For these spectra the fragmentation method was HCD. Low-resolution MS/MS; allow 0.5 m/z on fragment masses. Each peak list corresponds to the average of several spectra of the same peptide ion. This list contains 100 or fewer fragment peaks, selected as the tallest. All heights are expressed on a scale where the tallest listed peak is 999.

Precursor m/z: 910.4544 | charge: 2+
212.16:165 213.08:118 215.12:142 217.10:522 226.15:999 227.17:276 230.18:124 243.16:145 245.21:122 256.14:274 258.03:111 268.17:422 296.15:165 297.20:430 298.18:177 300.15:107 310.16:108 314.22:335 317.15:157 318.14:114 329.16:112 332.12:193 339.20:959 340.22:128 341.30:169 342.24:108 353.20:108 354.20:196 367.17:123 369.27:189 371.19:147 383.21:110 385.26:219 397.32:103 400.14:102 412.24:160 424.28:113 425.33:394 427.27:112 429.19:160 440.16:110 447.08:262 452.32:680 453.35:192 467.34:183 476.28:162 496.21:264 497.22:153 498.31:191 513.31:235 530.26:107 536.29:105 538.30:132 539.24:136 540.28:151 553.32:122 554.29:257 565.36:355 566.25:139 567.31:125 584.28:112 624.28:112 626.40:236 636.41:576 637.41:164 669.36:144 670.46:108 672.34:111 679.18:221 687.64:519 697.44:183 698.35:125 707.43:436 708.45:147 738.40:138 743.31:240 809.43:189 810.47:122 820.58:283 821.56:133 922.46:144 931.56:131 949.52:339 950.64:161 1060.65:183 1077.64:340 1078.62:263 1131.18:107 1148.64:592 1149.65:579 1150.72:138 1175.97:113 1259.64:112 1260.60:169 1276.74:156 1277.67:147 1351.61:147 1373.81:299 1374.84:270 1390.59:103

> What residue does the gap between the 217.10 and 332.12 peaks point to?
Observed 115.02, residue mass 115.03, matched to aspartate (D).

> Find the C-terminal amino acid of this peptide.
K, that is, lysine.

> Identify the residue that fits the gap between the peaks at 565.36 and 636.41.
The residue mass of alanine (A) is 71.04, which matches the gap of 71.05.

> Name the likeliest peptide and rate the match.
SEDDPQAQELAAL(+6.02)IADK (98%)

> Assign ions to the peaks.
{"1148.64": "y11+", "636.41": "y6+", "217.10": "b2+", "687.64": "y13++", "707.43": "y7+", "565.36": "y5+", "1077.64": "y10+", "949.52": "y9+", "1373.81": "y13+", "820.58": "y8+", "1374.84": "y13+ iso1", "1078.62": "y10+ iso1", "447.08": "b4+", "743.31": "b7+", "332.12": "b3+", "1060.65": "y10-NH3+", "637.41": "y6+ iso1", "950.64": "y9+ iso1", "429.19": "b4-H2O+ or y4-NH3+", "1276.74": "y12+", "1277.67": "y12+ iso1", "708.45": "y7+ iso1", "566.25": "y5+ iso1", "821.56": "y8+ iso1", "931.56": "y9-H2O+", "672.34": "b6+"}